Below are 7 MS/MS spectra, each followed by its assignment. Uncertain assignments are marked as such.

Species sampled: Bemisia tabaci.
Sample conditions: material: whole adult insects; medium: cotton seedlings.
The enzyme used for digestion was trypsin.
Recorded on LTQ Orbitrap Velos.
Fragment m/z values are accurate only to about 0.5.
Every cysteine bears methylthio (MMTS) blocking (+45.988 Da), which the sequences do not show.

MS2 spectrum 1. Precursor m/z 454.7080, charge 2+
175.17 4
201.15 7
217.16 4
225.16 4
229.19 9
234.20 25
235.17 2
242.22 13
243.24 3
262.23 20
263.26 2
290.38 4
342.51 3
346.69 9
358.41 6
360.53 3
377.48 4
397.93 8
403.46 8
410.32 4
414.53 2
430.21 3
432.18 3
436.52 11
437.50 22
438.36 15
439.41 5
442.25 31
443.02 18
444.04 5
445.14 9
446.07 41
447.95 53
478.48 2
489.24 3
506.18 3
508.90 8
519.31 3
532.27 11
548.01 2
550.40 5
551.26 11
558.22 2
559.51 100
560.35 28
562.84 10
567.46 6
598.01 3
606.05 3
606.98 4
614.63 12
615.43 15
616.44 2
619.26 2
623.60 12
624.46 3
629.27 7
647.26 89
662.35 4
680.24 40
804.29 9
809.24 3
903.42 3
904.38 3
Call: NFDEIDR - 0.90
Calculated mass: 907.4036 Da; Error: -2.3 ppm; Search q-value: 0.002; Source protein: Orcokinin (BEMITA_LOCUS1261, A0A9P0A0U5); Species: Bemisia tabaci
Peak labels: y1 = 175.17 | y3 = 403.46 | y4 = 532.27 | y5 = 647.26 | b2 = 262.23 | b4 = 506.18 | b5 = 619.26 | y5-H2O = 629.27 | b4-NH3 = 489.24 | a2 = 234.20 | precursor-H2O 2+ = 446.07

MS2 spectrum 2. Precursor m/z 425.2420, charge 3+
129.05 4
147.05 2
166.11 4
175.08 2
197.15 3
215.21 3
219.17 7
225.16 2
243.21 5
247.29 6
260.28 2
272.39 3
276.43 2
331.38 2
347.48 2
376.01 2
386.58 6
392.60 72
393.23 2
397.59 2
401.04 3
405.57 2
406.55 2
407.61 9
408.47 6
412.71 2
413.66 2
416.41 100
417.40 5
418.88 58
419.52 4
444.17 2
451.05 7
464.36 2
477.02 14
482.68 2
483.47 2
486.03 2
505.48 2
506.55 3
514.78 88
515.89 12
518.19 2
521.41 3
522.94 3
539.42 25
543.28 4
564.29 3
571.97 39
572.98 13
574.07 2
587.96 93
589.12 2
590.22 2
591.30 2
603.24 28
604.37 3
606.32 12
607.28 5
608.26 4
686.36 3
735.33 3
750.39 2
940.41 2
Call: VPLKVFQDAEK - 0.95
Calculated mass: 1272.7078 Da; Error: -2.8 ppm; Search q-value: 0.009; Source protein: Proteasome subunit alpha type (BEMITA_LOCUS6044, A0A9P0A6Y7); Protein positions: 228-238; Species: Bemisia tabaci
Peak labels: y1 = 147.05 | y7 2+ = 418.88 | y8 2+ = 482.68 | y9 2+ = 539.42 | y10 2+ = 587.96 | y10 3+ = 392.60 | b2 = 197.15 | b10 2+ = 564.29

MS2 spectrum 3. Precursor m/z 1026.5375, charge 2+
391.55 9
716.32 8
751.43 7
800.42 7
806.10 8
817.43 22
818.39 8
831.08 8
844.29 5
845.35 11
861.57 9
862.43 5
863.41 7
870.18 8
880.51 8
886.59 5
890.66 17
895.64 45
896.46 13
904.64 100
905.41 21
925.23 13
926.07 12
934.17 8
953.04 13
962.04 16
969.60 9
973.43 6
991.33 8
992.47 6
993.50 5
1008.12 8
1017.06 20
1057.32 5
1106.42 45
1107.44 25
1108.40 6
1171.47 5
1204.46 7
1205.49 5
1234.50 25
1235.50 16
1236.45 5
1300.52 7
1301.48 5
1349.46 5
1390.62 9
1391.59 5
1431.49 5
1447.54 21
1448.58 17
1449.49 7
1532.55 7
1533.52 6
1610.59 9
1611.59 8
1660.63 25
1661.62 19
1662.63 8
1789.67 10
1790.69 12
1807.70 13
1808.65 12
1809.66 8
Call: IAQQYGGVKPEEMTKFPK with an M+1 precursor - 0.90
Calculated mass: 2050.0557 Da
Peak labels: y6 = 751.43 | y7 = 880.51 | y9 = 1106.42 | y10 = 1234.50 | y12 = 1390.62 | y13 = 1447.54 | y14 = 1610.59 | y14 2+ = 806.10 | y15 2+ = 870.18 | y16 2+ = 934.17 | y17 2+ = 969.60 | b8 = 817.43 | b11 = 1171.47 | b12 = 1300.52 | b13 = 1431.49 | b14 = 1532.55 | b15 = 1660.63 | b15 2+ = 831.08 | b16 = 1807.70 | b16 2+ = 904.64 | b17 2+ = 953.04 | y7-NH3 = 863.41 | y8-H2O = 991.33 | b8-NH3 = 800.42 | b16-H2O = 1789.67 | b16-NH3 = 1790.69 | b16-H2O 2+ = 895.64 | precursor-H2O 2+ = 1017.06 | b8 iso1 = 818.39 | y9 iso1 = 1107.44 | y10 iso1 = 1235.50 | b12 iso1 = 1301.48 | y12 iso1 = 1391.59 | y13 iso1 = 1448.58 | b14 iso1 = 1533.52 | y14 iso1 = 1611.59 | b15 iso1 = 1661.62 | b16 iso1 = 1808.65

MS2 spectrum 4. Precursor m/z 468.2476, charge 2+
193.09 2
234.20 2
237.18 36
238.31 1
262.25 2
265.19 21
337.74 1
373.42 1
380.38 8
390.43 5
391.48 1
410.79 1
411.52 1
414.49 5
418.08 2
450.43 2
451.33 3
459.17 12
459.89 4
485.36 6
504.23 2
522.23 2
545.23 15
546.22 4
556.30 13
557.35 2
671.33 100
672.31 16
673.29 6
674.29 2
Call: no reliable match

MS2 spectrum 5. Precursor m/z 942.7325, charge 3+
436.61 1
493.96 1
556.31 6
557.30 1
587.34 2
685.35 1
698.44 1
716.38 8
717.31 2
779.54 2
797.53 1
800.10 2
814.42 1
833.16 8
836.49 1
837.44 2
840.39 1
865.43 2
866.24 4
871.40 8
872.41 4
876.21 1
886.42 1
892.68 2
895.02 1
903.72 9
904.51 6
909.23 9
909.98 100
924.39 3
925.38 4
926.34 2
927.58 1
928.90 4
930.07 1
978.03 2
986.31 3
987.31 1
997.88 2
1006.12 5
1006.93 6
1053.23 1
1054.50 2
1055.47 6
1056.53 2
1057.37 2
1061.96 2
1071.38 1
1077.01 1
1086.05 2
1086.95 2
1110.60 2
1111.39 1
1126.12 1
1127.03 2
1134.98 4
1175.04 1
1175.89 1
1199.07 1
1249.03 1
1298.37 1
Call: none found

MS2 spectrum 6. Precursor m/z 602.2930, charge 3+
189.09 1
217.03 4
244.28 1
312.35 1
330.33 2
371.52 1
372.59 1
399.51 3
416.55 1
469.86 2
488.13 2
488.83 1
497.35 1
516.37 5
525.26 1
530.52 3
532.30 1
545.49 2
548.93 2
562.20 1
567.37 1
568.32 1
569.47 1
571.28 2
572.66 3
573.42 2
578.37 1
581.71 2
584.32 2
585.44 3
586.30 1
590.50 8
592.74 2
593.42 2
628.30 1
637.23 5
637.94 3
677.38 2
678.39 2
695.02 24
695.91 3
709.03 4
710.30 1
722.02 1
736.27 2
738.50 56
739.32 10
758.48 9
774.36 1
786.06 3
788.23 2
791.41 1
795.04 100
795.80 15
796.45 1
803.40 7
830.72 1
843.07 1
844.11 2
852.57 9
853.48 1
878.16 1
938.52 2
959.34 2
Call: TDLSDEITFHEEQIK - 0.95
Calculated mass: 1803.8527 Da; Error: +2.5 ppm; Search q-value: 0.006; Source protein: ATP synthase F1 subunit epsilon (BEMITA_LOCUS4408, A0A9P0G008); Protein positions: 55-69; Species: Bemisia tabaci
Peak labels: y8 2+ = 516.37 | y9 2+ = 572.66 | y10 2+ = 637.23 | y11 2+ = 695.02 | y12 2+ = 738.50 | y13 2+ = 795.04 | y13 3+ = 530.52 | y14 2+ = 852.57 | b2 = 217.03 | y13-H2O 2+ = 786.06

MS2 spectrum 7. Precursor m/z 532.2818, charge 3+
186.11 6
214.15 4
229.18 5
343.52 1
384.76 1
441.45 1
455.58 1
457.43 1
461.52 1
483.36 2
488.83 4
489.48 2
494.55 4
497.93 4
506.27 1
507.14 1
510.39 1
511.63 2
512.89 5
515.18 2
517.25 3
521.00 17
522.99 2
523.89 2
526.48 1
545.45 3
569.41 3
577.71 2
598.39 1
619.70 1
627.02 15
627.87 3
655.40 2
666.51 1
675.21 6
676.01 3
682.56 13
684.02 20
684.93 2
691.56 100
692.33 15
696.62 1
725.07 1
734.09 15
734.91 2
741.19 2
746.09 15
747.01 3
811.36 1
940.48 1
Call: NVEYLAHAVHQVSK - 0.95
Calculated mass: 1593.8263 Da; Error: -1.7 ppm; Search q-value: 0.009; Source protein: Aspartate aminotransferase (BEMITA_LOCUS7115, A0A7S5HFZ1); Protein positions: 416-429; Species: Bemisia tabaci
Peak labels: y9 2+ = 488.83 | y10 2+ = 545.45 | y11 2+ = 627.02 | y12 2+ = 691.56 | y13 2+ = 741.19 | y13 3+ = 494.55 | b2 = 214.15 | y12-H2O 2+ = 682.56 | a2 = 186.11